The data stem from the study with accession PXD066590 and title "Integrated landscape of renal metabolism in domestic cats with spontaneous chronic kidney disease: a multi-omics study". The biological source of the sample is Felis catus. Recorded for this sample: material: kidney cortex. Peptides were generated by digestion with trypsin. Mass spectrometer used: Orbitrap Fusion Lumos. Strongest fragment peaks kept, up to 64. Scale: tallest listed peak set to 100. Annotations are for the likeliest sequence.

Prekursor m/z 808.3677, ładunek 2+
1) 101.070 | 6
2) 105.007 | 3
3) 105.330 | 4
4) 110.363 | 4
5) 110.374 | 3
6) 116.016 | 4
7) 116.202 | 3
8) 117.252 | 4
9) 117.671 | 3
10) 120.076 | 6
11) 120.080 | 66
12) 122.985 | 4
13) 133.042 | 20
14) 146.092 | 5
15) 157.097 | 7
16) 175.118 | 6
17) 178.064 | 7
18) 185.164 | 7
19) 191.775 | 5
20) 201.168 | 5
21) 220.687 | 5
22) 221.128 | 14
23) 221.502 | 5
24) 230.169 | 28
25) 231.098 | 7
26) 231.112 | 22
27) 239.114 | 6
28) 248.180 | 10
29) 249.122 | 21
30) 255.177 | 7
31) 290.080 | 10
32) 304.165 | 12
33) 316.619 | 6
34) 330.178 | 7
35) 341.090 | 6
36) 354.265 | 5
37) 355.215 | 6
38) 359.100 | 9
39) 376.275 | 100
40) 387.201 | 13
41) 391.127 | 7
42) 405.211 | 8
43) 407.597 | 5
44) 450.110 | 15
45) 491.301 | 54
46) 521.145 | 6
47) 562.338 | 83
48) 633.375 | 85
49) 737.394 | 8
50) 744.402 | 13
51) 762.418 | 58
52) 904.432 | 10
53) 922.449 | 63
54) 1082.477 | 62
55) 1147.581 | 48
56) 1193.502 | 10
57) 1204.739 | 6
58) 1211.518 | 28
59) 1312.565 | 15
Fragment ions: [(120.08, "F immonium"), (133.04, "C(cam) immonium"), (157.10, "b2"), (221.13, "internal FT-CO"), (230.17, "cleaved tag"), (231.10, "internal TE"), (231.11, "internal FT-H2O"), (249.12, "internal FT"), (290.08, "internal EC(cam)"), (304.17, "b3"), (376.28, "y1"), (387.20, "b4-H2O"), (391.13, "internal TEC(cam)"), (405.21, "b4"), (450.11, "internal EC(cam)C(cam)"), (491.30, "y2"), (521.15, "internal C(cam)C(cam)EA"), (562.34, "y3"), (633.38, "y4"), (744.40, "y5-H2O"), (762.42, "y5"), (904.43, "y6-H2O"), (922.45, "y6"), (1082.48, "y7"), (1193.50, "y8-H2O"), (1211.52, "y8"), (1312.57, "y9")]
Peptide matches:
#1 GVFTEC(cam)C(cam)EAADK(tmt) (0.99)
Molecular formula: C64[13C]4H107N16[15N]O24S2
Error: -0.8 ppm
Intensity explained: 79%
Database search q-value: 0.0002
Protein match: Albumin (ALB, P49064)
Location: 187-198
Order taken from the database: G1-V2